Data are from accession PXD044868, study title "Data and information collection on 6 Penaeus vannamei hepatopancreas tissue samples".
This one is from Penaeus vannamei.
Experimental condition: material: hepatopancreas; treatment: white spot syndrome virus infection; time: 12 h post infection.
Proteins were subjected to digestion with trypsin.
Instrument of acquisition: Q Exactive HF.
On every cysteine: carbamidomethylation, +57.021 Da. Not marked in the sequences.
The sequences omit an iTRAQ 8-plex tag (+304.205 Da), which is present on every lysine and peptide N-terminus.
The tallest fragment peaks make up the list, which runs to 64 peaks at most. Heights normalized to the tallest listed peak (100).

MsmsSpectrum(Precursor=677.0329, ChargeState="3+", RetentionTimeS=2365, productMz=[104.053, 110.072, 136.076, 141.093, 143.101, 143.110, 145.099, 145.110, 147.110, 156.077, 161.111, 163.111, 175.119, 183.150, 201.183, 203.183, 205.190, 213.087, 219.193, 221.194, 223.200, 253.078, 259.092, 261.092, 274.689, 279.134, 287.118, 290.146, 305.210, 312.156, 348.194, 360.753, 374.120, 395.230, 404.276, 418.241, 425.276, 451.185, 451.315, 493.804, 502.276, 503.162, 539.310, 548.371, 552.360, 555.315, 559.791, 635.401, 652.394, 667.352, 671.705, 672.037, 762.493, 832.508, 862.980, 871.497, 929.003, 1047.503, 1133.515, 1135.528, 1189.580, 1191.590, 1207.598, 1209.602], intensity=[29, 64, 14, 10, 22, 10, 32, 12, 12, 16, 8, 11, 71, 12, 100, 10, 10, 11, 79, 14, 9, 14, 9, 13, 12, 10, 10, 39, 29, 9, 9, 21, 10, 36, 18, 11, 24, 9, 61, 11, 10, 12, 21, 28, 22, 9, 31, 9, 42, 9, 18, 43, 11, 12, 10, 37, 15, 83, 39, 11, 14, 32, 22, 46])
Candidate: SFIHVDDFESPK
How sure: very high
Formula: C79[13C]14H141N21[15N]2O27; Matched intensity: 23%; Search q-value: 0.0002; Protein: Fucosyltransferase (C7M84_021852, A0A3R7PVH1); Stretches of unproven order: S1-F2, V5-D6, F8-E9
Labelled peaks:
110.072	Imm-H
274.689	y2²⁺
305.210	tag ion
395.230	b4²⁺
451.315	y1
502.276	b6²⁺
539.310	b2
548.371	y2
559.791	b7²⁺
635.401	y3
652.394	b3